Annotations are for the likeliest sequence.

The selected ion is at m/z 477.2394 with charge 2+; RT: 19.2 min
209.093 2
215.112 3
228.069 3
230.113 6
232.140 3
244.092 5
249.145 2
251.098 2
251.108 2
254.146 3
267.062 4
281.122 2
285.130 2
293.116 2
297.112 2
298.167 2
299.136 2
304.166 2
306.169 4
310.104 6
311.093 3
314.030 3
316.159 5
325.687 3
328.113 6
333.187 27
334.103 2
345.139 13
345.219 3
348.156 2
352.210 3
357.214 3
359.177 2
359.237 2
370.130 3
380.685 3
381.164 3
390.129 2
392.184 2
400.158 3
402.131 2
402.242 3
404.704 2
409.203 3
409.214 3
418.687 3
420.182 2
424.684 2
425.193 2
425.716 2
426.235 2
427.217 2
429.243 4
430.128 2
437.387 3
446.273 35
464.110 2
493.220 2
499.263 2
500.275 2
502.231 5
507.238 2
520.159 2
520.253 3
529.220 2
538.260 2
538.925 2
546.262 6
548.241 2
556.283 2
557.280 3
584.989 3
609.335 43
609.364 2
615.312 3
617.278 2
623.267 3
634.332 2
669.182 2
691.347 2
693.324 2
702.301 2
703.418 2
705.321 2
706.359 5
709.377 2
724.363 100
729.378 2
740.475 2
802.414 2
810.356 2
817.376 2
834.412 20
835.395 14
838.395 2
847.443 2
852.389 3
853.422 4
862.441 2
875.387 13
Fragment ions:
mz,ion
232.140,y2 +GR
333.187,y3 +T
446.273,y4 +I
609.335,y5 +Y
724.363,y6 +D
230.113,b2 +TQ
345.139,b3 +D
215.112,y2-NH3
316.159,y3-NH3
429.243,y4-NH3
706.359,y6-H2O
834.412,y7-H2O
835.395,y7-NH3
328.113,b3-NH3
244.092,internal QD
392.184,internal DYI
Suggested sequence: TQDYITGR 99%
Molecular formula: C40H64N12O15
Calculated monoisotopic mass: 952.4614 Da
Intensity explained: 57%
Backbone bonds with an ion: 5 of 7
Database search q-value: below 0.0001
Measured neutral mass: 952.464 Da

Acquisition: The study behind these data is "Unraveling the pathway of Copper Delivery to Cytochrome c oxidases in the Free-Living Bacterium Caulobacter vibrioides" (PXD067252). The sample was taken from Caulobacter vibrioides NA1000. The proteins underwent trypsin digestion. MS instrument: timsTOF Pro.